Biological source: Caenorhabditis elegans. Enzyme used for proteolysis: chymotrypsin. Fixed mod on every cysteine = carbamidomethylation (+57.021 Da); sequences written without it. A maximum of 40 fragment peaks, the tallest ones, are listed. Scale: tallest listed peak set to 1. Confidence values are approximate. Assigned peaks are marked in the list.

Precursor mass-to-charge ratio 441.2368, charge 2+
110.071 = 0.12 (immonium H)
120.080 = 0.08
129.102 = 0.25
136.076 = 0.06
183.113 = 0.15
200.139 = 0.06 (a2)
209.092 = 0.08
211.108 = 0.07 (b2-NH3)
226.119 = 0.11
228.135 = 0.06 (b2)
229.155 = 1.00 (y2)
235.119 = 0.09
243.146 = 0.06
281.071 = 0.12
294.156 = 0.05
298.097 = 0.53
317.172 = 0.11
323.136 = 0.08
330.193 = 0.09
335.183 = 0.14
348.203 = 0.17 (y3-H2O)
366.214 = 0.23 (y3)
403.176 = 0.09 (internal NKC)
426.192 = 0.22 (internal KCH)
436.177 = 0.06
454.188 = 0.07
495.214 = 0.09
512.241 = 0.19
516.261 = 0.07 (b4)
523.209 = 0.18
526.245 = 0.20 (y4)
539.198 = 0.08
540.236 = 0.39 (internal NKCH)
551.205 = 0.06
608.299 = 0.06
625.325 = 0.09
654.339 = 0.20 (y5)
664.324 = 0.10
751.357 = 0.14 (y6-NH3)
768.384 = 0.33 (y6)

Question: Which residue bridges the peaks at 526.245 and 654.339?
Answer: Observed difference: 128.094. Matching residue: lysine (K). Residue mass: 128.095.

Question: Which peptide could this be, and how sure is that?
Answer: INKCHPL (firm)

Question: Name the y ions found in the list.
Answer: y2, y3, y4, y5 and y6.

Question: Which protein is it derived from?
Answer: V-type proton ATPase subunit (vha-16, Q95YD5), residues 123 to 129.